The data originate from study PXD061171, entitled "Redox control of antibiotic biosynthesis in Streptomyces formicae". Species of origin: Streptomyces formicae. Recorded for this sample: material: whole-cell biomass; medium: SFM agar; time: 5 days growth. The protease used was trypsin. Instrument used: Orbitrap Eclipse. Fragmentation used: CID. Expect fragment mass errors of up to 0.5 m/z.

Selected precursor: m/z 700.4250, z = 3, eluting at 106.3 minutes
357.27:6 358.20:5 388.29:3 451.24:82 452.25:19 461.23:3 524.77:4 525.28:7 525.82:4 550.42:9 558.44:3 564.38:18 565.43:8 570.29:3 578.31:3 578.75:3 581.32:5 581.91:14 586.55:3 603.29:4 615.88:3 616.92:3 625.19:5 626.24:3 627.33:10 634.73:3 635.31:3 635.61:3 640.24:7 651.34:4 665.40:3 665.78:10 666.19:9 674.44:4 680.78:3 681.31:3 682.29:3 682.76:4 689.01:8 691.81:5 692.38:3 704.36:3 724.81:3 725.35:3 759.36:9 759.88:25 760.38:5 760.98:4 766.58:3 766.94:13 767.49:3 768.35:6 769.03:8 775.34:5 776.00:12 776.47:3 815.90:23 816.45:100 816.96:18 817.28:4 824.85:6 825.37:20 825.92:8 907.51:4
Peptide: (tmtpro)-AIAVELFISEATVK(tmtpro), 60%
Precursor neutral mass: 2098.253 Da
Identified fragments:
816.45,b(13)-H2O 2+
451.24,y(1)
825.37,b(13) 2+
452.25,y(1) M+1
550.42,y(2)
651.34,y(3)